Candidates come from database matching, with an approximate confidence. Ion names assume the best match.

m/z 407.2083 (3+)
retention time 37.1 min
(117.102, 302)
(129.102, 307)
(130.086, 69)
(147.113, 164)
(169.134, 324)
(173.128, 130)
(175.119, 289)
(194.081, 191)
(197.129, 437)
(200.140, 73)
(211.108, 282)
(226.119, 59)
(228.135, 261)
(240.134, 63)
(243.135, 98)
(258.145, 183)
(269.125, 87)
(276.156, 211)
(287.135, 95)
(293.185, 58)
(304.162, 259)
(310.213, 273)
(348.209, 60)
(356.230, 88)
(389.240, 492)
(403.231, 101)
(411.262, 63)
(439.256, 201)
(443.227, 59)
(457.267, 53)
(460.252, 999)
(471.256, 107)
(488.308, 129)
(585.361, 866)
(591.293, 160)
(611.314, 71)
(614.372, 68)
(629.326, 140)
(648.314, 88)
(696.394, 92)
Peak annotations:
175.119 y1
226.119 b2-NH3
287.135 y2-NH3
304.162 y2
356.230 b3
403.231 y3
443.227 y4-NH3
460.252 y4
471.256 b4
591.293 y5
611.314 b6-H2O
629.326 b6
648.314 y6
Rank 1: KNIDTGMGVER
Confidence: confident
Modified residues: none | Theoretical neutral mass: 1218.6027 Da | Mass error: +0.3 ppm | Intensity explained: 31% | Organism: Mycobacterium tuberculosis | Observed mass: 1218.603 Da

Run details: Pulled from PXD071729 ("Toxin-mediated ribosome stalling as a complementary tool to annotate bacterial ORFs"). The sample under study is from Mycobacterium tuberculosis H37Rv. Enzyme used for proteolysis: trypsin. Spectra from Orbitrap Eclipse.